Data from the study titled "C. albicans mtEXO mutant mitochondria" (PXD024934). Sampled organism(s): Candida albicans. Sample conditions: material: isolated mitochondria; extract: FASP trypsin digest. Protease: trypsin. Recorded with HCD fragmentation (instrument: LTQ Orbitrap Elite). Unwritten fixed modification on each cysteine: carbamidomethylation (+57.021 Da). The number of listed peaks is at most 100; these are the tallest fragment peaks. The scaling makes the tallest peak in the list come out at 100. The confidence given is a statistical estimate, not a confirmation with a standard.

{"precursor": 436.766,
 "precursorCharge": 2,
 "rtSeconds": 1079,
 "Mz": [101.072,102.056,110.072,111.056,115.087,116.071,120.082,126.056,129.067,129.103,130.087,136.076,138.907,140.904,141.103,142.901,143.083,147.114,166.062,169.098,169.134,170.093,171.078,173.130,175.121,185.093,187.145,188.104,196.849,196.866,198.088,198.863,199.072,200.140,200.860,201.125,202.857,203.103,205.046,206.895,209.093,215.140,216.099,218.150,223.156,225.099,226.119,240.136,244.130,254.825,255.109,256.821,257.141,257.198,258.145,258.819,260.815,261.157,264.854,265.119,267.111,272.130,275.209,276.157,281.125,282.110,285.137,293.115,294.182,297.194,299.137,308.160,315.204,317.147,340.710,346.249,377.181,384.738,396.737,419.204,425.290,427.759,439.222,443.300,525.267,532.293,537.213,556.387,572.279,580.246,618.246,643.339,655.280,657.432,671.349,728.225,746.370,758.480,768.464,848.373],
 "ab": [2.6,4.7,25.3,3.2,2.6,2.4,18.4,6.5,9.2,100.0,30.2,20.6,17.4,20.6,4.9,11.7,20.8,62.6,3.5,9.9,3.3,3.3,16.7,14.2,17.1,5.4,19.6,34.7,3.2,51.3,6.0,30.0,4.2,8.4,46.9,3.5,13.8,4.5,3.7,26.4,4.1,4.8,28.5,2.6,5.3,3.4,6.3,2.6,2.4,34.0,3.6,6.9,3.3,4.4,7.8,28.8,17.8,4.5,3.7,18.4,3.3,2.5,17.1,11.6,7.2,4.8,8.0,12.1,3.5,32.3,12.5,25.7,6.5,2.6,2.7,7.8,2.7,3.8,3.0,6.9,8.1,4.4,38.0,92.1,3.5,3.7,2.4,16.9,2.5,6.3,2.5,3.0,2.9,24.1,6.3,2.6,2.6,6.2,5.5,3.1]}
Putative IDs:
  NTTIPAKK	99%
Molecular formula: C38H69N11O12
Calculated mass: 871.5127 Da
Share of listed intensity explained: 38%
Bonds covered: 7 of 7
Protein: Heat shock protein SSC1, mitochondrial (SSC1, P83784)
Species: Candida albicans
What each peak is: y_1-H2O (129.10), y_1-NH3 (130.09), y_1 (147.11), a_2 (188.10), b_2-H2O (198.09), b_2-NH3 (199.07), b_2 (216.10), y_2-H2O (257.20), y_2 (275.21), int PAK (297.19), b_3-H2O (299.14), b_3 (317.15), y_3 (346.25), y_4-H2O (425.29), precursor-H2O(2+) (427.76), y_4 (443.30), y_5 (556.39), y_6 (657.43), y_7 (758.48)